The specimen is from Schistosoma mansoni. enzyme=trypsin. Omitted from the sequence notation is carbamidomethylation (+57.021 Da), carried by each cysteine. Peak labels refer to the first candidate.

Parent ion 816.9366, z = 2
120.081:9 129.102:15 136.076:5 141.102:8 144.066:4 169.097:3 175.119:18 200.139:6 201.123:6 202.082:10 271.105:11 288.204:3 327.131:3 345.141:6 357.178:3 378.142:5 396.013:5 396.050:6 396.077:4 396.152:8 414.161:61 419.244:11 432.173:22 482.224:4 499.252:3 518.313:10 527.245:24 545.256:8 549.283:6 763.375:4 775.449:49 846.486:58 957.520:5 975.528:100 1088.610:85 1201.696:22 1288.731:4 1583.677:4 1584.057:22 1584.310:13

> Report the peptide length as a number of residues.
Number of residues: 15.

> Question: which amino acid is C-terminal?
Residue: arginine (R).

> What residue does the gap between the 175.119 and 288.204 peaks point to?
The residue mass of leucine or isoleucine (L/I) is 113.084, which matches the gap of 113.085.

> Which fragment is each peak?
[(975.528, "y9"), (1088.610, "y10"), (414.161, "b4-H2O"), (846.486, "y8"), (775.449, "y7"), (527.245, "b5-H2O"), (1201.696, "y11"), (432.173, "b4"), (175.119, "y1"), (419.244, "y3"), (518.313, "y4"), (202.082, "int. SN"), (545.256, "b5"), (201.123, "int. SL"), (345.141, "b3"), (957.520, "y9-H2O"), (1288.731, "y12"), (144.066, "b1"), (288.204, "y2"), (327.131, "b3-H2O")]

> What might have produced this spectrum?
[Acetyl]-TSNSLIEAGSIVMLR, confident

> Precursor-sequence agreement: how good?
Taking 816.9349 as the calculated m/z, the error equals +2.1 ppm.

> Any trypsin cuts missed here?
The peptide contains none.